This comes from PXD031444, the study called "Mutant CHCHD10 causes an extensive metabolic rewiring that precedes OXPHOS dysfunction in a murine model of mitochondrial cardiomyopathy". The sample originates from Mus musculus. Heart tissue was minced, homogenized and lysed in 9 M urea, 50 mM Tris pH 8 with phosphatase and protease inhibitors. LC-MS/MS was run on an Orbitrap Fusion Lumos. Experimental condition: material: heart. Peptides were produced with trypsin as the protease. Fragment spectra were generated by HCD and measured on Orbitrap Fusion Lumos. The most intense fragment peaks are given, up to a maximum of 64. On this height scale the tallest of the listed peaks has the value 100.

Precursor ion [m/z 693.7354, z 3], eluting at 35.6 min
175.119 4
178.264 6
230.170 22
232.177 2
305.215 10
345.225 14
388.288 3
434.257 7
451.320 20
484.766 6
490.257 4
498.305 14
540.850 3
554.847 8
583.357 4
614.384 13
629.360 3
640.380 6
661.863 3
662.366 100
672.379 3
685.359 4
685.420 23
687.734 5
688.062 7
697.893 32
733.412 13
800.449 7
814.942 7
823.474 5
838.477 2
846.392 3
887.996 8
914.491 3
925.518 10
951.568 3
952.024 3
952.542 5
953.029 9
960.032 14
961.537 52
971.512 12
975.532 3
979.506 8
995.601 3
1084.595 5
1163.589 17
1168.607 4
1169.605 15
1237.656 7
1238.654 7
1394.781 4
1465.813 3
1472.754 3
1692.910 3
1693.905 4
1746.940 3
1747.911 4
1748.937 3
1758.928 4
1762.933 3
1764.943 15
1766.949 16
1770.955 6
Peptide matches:
  (+304.21)-EK(+304.21)ELGNDAYK(+304.21)	99%
PTMs: a TMTpro tag on the N-terminus, a TMTpro tag on K2 and a TMTpro tag on K10
Calculated monoisotopic mass: 2078.1830 Da
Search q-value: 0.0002
Source protein: Stress-induced-phosphoprotein 1 (Stip1, Q60864)
Protein positions: 228-237
Precursor neutral mass: 2078.184 Da
Order taken from the database: K2-E3
Peak assignments: y(1) (451.320), y(2) (614.384), y(3) (685.420), y(4) (800.449), y(5) (914.491), y(6) (971.512), y(7) (1084.595), y(9)++ (823.474), b(1) (434.257), b(3) (995.601), b(3)++ (498.305), b(4)++ (554.847), b(5)++ (583.357), b(6)++ (640.380), b(7) (1394.781), b(7)++ (697.893), b(8) (1465.813), b(8)++ (733.412), b(9)++ (814.942), parent-H2O+++ (687.734), parent-NH3+++ (688.062), tag ion (305.215)